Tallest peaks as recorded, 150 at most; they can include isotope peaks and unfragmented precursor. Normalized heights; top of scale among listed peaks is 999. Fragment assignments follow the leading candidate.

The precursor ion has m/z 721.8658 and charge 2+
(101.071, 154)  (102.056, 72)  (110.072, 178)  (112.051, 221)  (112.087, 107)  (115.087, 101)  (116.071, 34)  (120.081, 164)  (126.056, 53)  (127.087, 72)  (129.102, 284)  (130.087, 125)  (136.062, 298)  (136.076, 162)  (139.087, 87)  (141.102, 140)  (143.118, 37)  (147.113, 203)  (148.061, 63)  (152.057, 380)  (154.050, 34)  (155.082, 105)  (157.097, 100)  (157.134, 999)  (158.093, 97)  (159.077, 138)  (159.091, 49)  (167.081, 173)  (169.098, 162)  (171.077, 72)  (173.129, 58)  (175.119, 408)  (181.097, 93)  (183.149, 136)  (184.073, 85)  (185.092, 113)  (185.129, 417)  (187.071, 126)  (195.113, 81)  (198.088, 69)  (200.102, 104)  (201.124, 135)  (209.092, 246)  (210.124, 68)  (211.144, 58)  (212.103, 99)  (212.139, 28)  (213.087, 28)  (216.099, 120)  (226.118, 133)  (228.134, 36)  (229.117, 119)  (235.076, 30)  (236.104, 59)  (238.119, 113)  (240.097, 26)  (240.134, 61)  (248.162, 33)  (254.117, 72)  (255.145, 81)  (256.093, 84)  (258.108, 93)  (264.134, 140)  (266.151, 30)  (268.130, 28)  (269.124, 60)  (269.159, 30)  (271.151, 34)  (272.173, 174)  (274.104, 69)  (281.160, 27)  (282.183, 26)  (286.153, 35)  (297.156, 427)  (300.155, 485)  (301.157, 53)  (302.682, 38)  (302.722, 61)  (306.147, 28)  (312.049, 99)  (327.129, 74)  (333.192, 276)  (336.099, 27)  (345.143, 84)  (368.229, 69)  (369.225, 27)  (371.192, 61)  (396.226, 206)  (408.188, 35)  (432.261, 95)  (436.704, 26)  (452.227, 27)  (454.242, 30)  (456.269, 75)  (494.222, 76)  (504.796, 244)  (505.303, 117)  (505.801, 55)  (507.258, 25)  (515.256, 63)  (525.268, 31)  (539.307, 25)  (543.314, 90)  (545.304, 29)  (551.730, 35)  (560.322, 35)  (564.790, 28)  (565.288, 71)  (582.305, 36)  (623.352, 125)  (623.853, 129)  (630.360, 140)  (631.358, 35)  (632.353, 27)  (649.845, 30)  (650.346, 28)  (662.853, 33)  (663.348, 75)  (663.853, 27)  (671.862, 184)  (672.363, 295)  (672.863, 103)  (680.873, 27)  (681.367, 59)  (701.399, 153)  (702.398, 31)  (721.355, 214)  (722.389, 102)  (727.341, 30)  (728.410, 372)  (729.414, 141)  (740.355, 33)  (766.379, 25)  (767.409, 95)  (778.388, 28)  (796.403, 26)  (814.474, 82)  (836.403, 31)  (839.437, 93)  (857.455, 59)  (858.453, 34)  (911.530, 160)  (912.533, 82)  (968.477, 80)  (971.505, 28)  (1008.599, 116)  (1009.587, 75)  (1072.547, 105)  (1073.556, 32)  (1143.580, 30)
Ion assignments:
- 147.113: y1
- 333.192: y2
- 432.261: y3
- 560.322: y4
- 728.410: y6
- 857.455: y7
- 1072.547: y9
- 1143.580: y10
- 185.129: b2
- 300.155: b3
- 371.192: b4
- 129.102: y1-H2O
- 130.087: y1-NH3
- 839.437: y7-H2O
- 968.477: y8-NH3
- 157.134: a2
- 256.093: internal-DAS-H2O
- 274.104: internal-DAS
- 297.156: internal-PAQ
- 327.129: internal-SQE-H2O
- 345.143: internal-SQE
- 396.226: internal-PAQV
- 582.305: internal-PAQVW
- 101.071: immonium Q
- 102.056: immonium E
- 159.091: immonium W
- 301.157: b3 13C
- 729.414: y6 13C
- 858.453: y7 13C
- 1073.556: y9 13C
Possible sequences:
* AIDASQEPAQVWK (prob. 99%)
PTMs: none; Calculated mass: 1441.7201 Da; Intensity explained: 33%; Bonds covered: 9 of 12; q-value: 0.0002; Protein match: Adenylate kinase (adk-1, Q9HE76); Residues: 235-247; Taxon: Neurospora crassa

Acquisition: The sample was taken from Neurospora crassa. Protease used: trypsin. Acquisition instrument: Q Exactive.